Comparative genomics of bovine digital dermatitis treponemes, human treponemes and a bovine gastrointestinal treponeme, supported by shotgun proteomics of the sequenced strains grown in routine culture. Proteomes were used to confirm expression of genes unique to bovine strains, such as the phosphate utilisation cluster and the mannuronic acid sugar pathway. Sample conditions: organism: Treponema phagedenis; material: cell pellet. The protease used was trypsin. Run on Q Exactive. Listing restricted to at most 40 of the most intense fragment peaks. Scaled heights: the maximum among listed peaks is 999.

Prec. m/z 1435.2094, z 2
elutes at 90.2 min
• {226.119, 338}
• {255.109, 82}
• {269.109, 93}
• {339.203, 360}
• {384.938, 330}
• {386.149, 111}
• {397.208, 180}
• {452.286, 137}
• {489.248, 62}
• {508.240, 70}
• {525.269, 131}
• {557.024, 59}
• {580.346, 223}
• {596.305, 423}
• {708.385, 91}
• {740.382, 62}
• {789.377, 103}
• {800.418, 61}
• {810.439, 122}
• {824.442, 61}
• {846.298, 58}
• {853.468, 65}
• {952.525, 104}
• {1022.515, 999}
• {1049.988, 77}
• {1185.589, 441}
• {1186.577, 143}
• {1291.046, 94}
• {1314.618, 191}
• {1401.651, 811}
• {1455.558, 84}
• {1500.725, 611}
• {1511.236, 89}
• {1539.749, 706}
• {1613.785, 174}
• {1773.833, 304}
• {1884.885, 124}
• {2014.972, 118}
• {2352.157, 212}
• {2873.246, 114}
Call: MNASLPQLLQC[Carbamidomethyl]IVSEYPDTIAQYSK, high, 99%
Chemical formula: C126H201N31O41S2
Calculated mass: 2868.4038 Da
Mass error: +0.2 ppm
Matched intensity: 68%
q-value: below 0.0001
Order taken from the database: M1-L8, L9-Q10, P17-D18, T19-I20, Y23-K25
Fragment assignments: 397.21 = y3+; 525.27 = y4+; 596.31 = y5+; 810.44 = y7+; 1022.52 = y9+; 1185.59 = y10+; 1314.62 = y11+; 1401.65 = y12+; 1500.73 = y13+; 1613.79 = y14+; 1773.83 = y15+; 2014.97 = y17+; 508.24 = y4-NH3+; 1884.89 = y16-NH3+; 386.15 = b4-H2O+; 226.12 = internal PQ; 339.20 = internal LPQ; 452.29 = internal LPQL; 580.35 = internal PQLLQ